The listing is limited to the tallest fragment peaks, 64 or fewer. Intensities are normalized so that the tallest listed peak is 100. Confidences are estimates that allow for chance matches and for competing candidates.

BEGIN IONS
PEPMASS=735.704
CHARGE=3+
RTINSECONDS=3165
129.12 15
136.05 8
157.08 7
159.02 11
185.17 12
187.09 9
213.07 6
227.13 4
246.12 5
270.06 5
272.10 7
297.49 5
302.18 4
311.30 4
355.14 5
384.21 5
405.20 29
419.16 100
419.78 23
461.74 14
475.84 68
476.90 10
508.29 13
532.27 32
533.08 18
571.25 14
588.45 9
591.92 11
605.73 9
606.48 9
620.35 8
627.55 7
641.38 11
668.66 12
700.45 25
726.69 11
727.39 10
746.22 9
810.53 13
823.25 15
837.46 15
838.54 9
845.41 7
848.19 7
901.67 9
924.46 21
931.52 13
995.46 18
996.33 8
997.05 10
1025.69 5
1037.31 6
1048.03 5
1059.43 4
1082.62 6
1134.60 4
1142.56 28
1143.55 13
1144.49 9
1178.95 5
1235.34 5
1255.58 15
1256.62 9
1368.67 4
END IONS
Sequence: IRVSDEHLLFATCSNDGTVK, 99%
Modifications: none
Formula: C94H153N27O32S
Calculated mass: 2204.0896 Da
Explained intensity: 57%
From protein: Phosphoinositide 3-kinase regulatory subunit 4 (Pik3r4, Q8VD65)
Position in protein: 999-1018
Species: Mus musculus
Order not shown by the fragments: I1-V3, S4-D5, C13-D16, G17-T18, V19-K20
Ions assigned: 246.12: y2 +VK, 823.25: y8, 924.46: y9 +T, 995.46: y10 +A, 1142.56: y11 +F, 1255.58: y12 +L, 1368.67: y13 +L, 185.17: b3^2 +IRV, 571.25: b5 +SD, 700.45: b6 +E, 837.46: b7 +H, 419.16: b7^2, 475.84: b8^2 +L, 532.27: b9^2 +L, 605.73: b10^2 +F, 641.38: b11^2 +A, 461.74: b12^3 +T, 901.67: b16^2, 129.12: y1-H2O, 838.54: b7 M+1, 996.33: y10 M+1, 1143.55: y11 M+1, 1256.62: y12 M+1

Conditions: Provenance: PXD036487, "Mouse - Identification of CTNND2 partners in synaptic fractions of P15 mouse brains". This one is from Mus musculus. The study seeks binding partners of the synaptic protein CTNND2 (delta-catenin) in developing synapses. Synaptic membrane fractions from postnatal day 15 mouse brains were immunoprecipitated with an anti-CTNND2 antibody or control rabbit IgG, and the bound proteins were identified by LC-MS/MS. Brain subcellular fractionation gave CHAPS-solubilised synaptic membranes; co-IP used anti-CTNND2 or IgG cross-linked to protein G magnetic beads; on-bead trypsin/LysC digestion; C18 StageTip desalting; LC-MS/MS on an Orbitrap Fusion. Sample details: strain: Swiss; material: brain synaptic membrane fraction; time: postnatal day 15. Digestion: trypsin. Measured on Orbitrap Fusion (HCD). MS2 resolution: low (0.5 m/z tolerance).